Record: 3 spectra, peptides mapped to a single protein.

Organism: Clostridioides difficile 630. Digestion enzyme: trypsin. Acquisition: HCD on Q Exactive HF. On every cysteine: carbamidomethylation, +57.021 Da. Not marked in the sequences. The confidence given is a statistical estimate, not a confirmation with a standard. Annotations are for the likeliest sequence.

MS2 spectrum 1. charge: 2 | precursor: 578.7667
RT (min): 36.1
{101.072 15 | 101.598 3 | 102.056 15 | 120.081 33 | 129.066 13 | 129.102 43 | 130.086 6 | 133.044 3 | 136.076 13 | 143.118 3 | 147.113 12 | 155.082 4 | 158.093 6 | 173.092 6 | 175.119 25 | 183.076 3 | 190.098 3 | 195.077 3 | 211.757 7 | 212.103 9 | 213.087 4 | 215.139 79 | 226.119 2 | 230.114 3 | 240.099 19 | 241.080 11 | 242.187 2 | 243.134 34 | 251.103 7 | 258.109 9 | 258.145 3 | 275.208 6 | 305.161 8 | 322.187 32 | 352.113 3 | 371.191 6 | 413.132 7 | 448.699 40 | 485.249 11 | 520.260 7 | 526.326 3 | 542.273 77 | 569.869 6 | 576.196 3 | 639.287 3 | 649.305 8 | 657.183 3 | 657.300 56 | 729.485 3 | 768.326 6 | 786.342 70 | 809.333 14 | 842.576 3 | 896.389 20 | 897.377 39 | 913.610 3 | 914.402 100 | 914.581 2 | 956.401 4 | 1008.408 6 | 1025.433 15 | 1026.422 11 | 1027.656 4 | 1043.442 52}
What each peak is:
175.119  y1
322.187  y2
485.249  y3
542.273  y4
657.300  y5
786.342  y6
914.402  y7
1043.442  y8
243.134  b2
371.191  b3
158.093  y1-NH3
305.161  y2-NH3
639.287  y5-H2O
768.326  y6-H2O
896.389  y7-H2O
897.377  y7-NH3
448.699  y7-H2O 2+
1025.433  y8-H2O
1026.422  y8-NH3
215.139  a2
230.114  int EQ-CO
240.099  int EQ-H2O
258.109  int EQ
101.072  imm(Q)
102.056  imm(E)
120.081  imm(F)
136.076  imm(Y)
Best hit: IEQEDGYFR
Conf.: very high
Competing matches: none close

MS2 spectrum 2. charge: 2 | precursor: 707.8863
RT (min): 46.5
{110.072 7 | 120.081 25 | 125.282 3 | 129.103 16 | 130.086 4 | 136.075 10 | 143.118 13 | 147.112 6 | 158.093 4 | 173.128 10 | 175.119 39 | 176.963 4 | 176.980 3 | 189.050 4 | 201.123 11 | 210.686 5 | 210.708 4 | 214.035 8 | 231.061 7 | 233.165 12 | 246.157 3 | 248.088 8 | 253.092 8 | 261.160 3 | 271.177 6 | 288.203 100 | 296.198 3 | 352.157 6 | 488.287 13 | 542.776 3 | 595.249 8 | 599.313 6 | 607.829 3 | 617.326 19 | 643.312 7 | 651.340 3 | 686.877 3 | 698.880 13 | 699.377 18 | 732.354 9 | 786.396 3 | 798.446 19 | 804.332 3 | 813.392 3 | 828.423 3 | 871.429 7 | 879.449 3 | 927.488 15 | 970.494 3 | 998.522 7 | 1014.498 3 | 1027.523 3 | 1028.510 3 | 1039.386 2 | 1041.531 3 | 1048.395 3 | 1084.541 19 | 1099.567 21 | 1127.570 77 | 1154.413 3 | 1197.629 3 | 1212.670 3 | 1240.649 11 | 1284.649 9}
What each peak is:
175.119  y1
288.203  y2
488.287  y4
617.326  y5
732.354  y6
607.829  y11 2+
651.340  y12 2+
201.123  b2
798.446  b8
927.488  b9
998.522  b10
1127.570  b11
1240.649  b12
158.093  y1-NH3
271.177  y2-NH3
599.313  y5-H2O
871.429  y7-NH3
970.494  y8-NH3
1027.523  y9-NH3
1084.541  y10-NH3
542.776  y10-NH3 2+
1197.629  y11-NH3
1284.649  y12-NH3
296.198  b3-H2O
173.128  a2
1099.567  a11
698.880  p-H2O 2+
699.377  p-NH3 2+
Best hit: ISLGGVRDEAEIR
Conf.: very high
Competing matches: none close

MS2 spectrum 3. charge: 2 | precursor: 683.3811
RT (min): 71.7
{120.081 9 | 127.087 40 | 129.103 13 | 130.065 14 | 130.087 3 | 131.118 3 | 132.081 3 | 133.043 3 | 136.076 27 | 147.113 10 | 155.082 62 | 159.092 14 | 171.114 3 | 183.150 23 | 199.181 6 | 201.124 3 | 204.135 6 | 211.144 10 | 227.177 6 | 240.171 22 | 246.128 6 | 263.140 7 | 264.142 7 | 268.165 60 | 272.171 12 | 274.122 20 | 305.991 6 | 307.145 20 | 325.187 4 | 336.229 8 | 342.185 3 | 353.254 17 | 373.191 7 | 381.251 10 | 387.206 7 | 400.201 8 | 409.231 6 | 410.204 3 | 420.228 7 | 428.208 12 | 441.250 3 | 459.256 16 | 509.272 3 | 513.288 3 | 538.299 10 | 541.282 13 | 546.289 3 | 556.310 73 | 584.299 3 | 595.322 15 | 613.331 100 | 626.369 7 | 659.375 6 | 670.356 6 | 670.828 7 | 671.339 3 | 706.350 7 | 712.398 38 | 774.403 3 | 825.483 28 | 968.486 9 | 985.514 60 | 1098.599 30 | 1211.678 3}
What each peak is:
147.113  y1
204.135  y2
459.256  y5
556.310  y6
613.331  y7
712.398  y8
825.483  y9
985.514  y10
1098.599  y11
1211.678  y12
155.082  b2
268.165  b3
381.251  b4
541.282  b5
129.103  y1-H2O
130.087  y1-NH3
441.250  y5-H2O
538.299  y6-H2O
595.322  y7-H2O
968.486  y10-NH3
127.087  a2
240.171  a3
353.254  a4
513.288  a5
183.150  int PI-CO
199.181  int II-CO
211.144  int PI
227.177  int II
246.128  int IC-CO
274.122  int IC
373.191  int CLV
387.206  int IIC
410.204  int PPGTG
133.043  imm(C(cam))
Best hit: GPIICLVGPPGTGK
Conf.: very high
Competing matches: none close

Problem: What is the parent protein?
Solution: Lon protease (lon, Q180E4).

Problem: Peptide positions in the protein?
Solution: IEQEDGYFR (104-112), GPIICLVGPPGTGK (355-368), ISLGGVRDEAEIR (386-398).

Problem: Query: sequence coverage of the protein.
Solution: Coverage = 36/787 residues = 5%.